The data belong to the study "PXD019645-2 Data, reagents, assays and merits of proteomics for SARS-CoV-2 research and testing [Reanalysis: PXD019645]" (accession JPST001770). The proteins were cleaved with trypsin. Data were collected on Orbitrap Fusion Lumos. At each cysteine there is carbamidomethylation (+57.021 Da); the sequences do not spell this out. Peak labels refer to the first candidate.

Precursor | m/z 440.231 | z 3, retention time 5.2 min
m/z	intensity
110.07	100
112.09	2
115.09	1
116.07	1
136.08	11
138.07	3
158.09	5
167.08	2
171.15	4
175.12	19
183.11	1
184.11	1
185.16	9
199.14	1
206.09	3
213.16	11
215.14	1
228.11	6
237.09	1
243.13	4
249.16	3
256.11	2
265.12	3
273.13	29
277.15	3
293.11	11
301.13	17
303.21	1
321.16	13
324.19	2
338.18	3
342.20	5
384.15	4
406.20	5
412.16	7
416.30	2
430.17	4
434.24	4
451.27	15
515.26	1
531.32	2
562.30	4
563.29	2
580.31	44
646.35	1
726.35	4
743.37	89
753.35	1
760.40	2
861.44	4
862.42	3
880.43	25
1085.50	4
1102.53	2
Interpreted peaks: {"Imm-R-NH3": 112.09, "y1-NH3": 158.09, "a2": 171.15, "y1": 175.12, "b2": 199.14, "y2": 303.21, "y3": 416.30, "y4": 531.32, "y5": 646.35, "y6-NH3": 743.37, "y6": 760.40, "y7": 861.44, "y9-H2O": 1102.53}
Sequence: VVQMTNDDIKR 99%
Modified residues: none; Monoisotopic mass: 1317.6711 Da; Explained intensity: 26%; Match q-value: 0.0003